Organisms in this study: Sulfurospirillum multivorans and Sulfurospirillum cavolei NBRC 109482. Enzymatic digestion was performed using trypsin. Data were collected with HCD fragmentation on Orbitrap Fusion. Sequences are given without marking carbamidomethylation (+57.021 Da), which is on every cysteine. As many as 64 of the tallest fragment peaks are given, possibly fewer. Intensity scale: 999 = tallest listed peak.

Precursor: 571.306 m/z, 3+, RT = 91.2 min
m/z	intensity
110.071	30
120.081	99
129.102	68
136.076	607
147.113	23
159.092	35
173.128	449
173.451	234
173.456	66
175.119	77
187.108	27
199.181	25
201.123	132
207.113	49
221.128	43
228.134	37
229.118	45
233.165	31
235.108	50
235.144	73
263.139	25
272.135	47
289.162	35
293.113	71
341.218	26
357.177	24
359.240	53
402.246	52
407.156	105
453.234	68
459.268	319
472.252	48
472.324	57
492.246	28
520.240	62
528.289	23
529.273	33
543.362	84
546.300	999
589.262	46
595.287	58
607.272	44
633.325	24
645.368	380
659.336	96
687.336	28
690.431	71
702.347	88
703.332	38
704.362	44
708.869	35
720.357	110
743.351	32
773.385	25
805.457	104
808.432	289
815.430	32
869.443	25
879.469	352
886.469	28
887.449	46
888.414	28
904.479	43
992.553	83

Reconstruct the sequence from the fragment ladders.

For precursor m/z 571.306 and charge 3+: neutral mass 1710.896 Da.

Start at 19.018 (water plus a proton) and follow the y series from the C-terminus:
y1 175.119: +156.101 = R
y2 289.162: +114.043 = N
y3 402.246: +113.084 = L/I
y4 459.268: +57.022 = G
y5 546.300: +87.032 = S
y6 645.368: +99.068 = V
y7 808.432: +163.064 = Y
y8 879.469: +71.037 = A
y9 992.553: +113.084 = L/I
Mass difference, last y ion to MH+: 719.35 = a gap, not read here

b ladder, read from the N-terminal end, beginning with a proton (1.007):
b2 201.123: +200.116 = a gap that may be L/I + S, or T + V (this step gives no order)
b(n) 607.272: +406.149 = a gap, not read here
b(n) 720.357: +113.085 = L/I
b(n) 904.479: +184.122 = a gap that may be A + L/I (this step gives no order)

Reading, N- to C-terminus: (200.116 Da)(406.149 Da)LLAYVSGLNR (unresolved stretches are given as masses). Mass does not tell L from I, so L stands for either.

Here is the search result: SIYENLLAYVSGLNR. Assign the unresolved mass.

Gap 200.116 -> SI (200.116)
Gap 406.149 -> YEN (406.149)
The peptide's calculated mass is 1710.894 Da.

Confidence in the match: near certain, 99%
Fragment ions: y5 at 546.300, Imm-Y at 136.076, a2 at 173.128, y6 at 645.368, y8 at 879.469, y4 at 459.268, y7 at 808.432, b2 at 201.123, b6 at 720.357, internal YEN at 407.156, b6-H2O at 702.347, y9 at 992.553, y1 at 175.119, internal YV-CO at 235.144, internal YE at 293.113, internal IYEN at 520.240, y3 at 402.246, internal AY at 235.108, internal AY-CO at 207.113, y2-NH3 at 272.135, b5-H2O at 589.262, b8-NH3 at 887.449, b5 at 607.272, b8 at 904.479, b6-NH3 at 703.332, internal NL at 228.134, y2 at 289.162, y5-NH3 at 529.273, b7-H2O at 815.430, b8-H2O at 886.469, internal VS at 187.108, internal NLL at 341.218, internal YV at 263.139, internal ENL at 357.177, y5-H2O at 528.289